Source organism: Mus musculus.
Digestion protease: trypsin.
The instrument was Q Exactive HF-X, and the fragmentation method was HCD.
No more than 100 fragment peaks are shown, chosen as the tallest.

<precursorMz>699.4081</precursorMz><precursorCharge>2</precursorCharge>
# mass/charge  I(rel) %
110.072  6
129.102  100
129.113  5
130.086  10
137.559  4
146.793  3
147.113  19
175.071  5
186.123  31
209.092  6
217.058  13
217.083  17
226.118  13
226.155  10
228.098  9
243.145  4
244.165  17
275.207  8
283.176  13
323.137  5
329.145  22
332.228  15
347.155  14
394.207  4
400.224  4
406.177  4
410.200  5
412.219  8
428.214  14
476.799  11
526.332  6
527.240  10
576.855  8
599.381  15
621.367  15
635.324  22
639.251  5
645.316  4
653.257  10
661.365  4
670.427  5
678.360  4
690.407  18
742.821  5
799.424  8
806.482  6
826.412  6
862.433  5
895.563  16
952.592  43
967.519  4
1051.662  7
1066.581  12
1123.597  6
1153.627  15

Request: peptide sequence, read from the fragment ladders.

A neutral mass of 1396.802 Da follows from the precursor at m/z 699.4081 with charge 2+.

y fragments, read from the C-terminus, starting with one water and one proton (19.018):
y1 147.113: +128.095 = K
y2 275.207: +128.094 = K
y3 332.228: +57.021 = G
y(n) 599.381: +267.153 = an unread stretch
y(n) 670.427: +71.046 = A
y(n) 895.563: +225.136 = perhaps K + P (order unknown)
y(n) 952.592: +57.029 = G
y(n) 1051.662: +99.070 = V
Step from the last y ion to MH+: 346.15 = an unread stretch

b series read N-terminus first; origin at a proton (1.007):
b2 175.071: +174.064 = perhaps A + C, or S + S (order unknown)
b4 347.155: +172.084 = perhaps A + T (order unknown)
b(n) 799.424: +452.269 = an unread stretch
b(n) 967.519: +168.095 = perhaps A + P (order unknown)
b(n) 1066.581: +99.062 = V
b(n) 1123.597: +57.016 = G
Step from the last b ion to MH+ less water: 256.20 = a gap consistent with K + K

Sequence with mass gaps: {174.064}{172.084}VG{225.136}A{168.095}VGKK.

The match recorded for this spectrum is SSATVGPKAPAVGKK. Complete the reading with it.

174.064: SS, 174.064 by calculation
172.084: AT, 172.085 by calculation
225.136: PK, 225.148 by calculation
168.095: PA, 168.090 by calculation
Calculated mass 1396.804 Da; observed 1396.802 Da.

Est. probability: 99%
Peak assignments: y1+ at 147.113, y2+ at 275.207, y3+ at 332.228, y6+ at 599.381, y7+ at 670.427, y9+ at 895.563, y10+ at 952.592, y10++ at 476.799, y11+ at 1051.662, y11++ at 526.332, y12++ at 576.855, b2+ at 175.071, b4+ at 347.155, b9+ at 799.424, b9++ at 400.224, b11+ at 967.519, b12+ at 1066.581, b13+ at 1123.597, y1-H2O+ at 129.102, y1-NH3+ at 130.086, b3-H2O+ at 228.098, b4-H2O+ at 329.145, b5-H2O+ at 428.214, precursor-H2O++ at 690.407, int. GK at 186.123, int. PK at 226.155, int. GPK at 283.176